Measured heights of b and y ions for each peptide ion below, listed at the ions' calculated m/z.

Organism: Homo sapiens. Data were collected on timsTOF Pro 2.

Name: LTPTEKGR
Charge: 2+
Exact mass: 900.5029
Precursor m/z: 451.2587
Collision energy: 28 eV
Mass      INTENSITY Ion
215.1390  9         b2
489.2780  11        y4
542.2820  1         b5
590.3256  23        y5
670.3770  8         b6
687.3784  100       y6
788.4261  23        y7

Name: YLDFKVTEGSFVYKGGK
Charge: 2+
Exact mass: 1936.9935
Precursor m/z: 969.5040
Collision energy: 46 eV
Mass      INTENSITY Ion
261.1557  68        y3
552.3140  76        y5
667.3450  62        b5
766.4134  55        b6
942.5043  99        y9
1071.5470 41        y10
1172.5946 54        y11
1271.6631 88        y12
1399.7579 100       y13

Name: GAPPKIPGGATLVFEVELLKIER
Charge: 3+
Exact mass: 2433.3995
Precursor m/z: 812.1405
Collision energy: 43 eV
Mass      INTENSITY Ion
304.1616  24        y2
388.2267  41        b9++
417.2456  45        y3
450.7793  40        y7++
451.2664  16        b5
474.2691  45        b11++
500.3135  57        y8++
530.8111  39        b12++
545.3406  62        y4
564.3504  84        b6
564.8348  42        y9++
580.3453  34        b13++
638.3690  47        y10++
653.8795  43        b14++
658.4246  30        y5
661.4032  19        b7
687.9032  57        y11++
718.4008  21        b15++
718.4246  28        b8
744.4453  38        y12++
771.5087  44        y6
775.4461  33        b9
830.4876  20        y14++
832.4564  41        b17++
846.4832  34        b10
858.9984  31        y15++
887.5091  27        y16++
888.9984  20        b18++
900.5513  69        y7
936.0355  100       y17++
947.5309  53        b11
992.5775  45        y18++
999.6197  33        y8
1056.6250 39        y19++
1060.6150 19        b12
1105.1514 37        y20++
1128.6624 47        y9
1130.6512 31        b22++
1153.6777 8         y21++
1159.6833 15        b13
1275.7307 48        y10
1306.7518 19        b14
1374.7991 36        y11
1487.8832 28        y12
1588.9309 17        y13

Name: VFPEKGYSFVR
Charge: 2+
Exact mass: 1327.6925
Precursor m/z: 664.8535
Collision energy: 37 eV
Mass      INTENSITY Ion
508.2878  87        y4
671.3511  62        y5
728.3726  100       y6
856.4676  38        y7
908.4512  37        b8
985.5101  53        y8
1082.5629 90        y9

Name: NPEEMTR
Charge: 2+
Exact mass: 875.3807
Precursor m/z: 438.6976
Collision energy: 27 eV
Mass      INTENSITY Ion
276.1666  47        y2
407.2071  66        y3
536.2497  100       y4
665.2923  41        y5
762.3451  35        y6